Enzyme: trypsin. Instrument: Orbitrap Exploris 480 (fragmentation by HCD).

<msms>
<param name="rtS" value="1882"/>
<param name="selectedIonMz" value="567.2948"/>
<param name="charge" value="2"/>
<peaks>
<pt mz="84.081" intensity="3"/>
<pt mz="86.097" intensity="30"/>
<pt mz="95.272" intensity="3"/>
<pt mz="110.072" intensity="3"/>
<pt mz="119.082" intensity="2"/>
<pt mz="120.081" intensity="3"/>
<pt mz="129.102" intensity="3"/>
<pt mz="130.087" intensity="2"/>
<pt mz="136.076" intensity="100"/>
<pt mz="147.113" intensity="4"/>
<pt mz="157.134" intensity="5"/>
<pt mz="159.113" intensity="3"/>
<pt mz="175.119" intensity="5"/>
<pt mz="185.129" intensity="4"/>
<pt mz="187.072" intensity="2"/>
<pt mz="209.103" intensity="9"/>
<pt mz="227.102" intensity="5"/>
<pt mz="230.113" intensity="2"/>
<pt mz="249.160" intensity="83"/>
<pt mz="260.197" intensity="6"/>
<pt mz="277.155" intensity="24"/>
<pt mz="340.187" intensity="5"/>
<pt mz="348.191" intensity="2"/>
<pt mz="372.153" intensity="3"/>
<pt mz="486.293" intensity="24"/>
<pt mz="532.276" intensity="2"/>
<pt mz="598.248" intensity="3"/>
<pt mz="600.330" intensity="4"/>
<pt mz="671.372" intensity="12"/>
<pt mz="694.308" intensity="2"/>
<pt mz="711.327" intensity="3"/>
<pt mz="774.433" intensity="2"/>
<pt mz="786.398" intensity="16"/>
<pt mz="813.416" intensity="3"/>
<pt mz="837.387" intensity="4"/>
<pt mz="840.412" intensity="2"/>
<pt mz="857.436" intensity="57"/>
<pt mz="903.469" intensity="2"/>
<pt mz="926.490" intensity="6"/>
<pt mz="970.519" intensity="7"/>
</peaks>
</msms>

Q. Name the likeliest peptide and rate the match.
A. YLADANPELK
Match confidence: 0.99

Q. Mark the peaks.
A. 136.076 = Y immonium; 249.160 = a2; 857.436 = y8; 86.097 = L/I immonium; 486.293 = y4; 277.155 = b2; 786.398 = y7; 671.372 = y6; 970.519 = y9; 260.197 = y2; 157.134 = int. LA-CO; 340.187 = int. PEL; 227.102 = int. PE; 185.129 = int. LA; 147.113 = y1; 600.330 = y5; 129.102 = y1-H2O; 372.153 = int. ADAN; 84.081 = K-NH3 immonium; 130.087 = y1-NH3; 348.191 = b3; 187.072 = int. AD; 840.412 = y8-NH3